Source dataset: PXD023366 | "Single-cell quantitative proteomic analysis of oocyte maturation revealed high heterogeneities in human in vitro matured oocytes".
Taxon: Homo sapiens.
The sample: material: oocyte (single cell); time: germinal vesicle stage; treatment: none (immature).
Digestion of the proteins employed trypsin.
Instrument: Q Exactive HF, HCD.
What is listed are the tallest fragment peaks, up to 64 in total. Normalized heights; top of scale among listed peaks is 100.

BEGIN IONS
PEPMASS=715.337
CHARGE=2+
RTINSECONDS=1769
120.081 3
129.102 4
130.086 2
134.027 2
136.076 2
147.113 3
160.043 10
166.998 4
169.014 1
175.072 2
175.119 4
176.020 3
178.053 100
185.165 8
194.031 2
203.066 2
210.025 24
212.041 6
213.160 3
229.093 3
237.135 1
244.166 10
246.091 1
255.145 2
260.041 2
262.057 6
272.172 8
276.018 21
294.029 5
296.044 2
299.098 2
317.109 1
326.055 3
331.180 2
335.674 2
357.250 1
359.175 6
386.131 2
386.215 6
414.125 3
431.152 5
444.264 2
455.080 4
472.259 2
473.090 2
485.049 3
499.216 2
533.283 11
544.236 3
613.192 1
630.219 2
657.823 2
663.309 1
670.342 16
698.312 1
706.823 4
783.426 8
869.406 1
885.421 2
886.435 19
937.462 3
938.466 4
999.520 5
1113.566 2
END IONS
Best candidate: DSNNLCLHFNPR
P(correct): 0.99
Competing matches: -
Modifications: none; Chemical formula: C60H92N20O19S; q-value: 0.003; Species: Homo sapiens; Measured neutral mass: 1428.659 Da; Stretches of unproven order: none
Interpreted peaks:
120.081	immonium F
175.072	a2
175.119	y1
203.066	b2
255.145	y2-NH3
272.172	y2
299.098	b3-H2O
317.109	b3
386.215	y3
414.125	b4-NH3
431.152	b4
533.283	y4
544.236	b5
630.219	b6-NH3
657.823	y11^2+
670.342	y5
706.823	parent-NH3^2+
783.426	y6
869.406	y7-NH3
886.435	y7
999.520	y8
1113.566	y9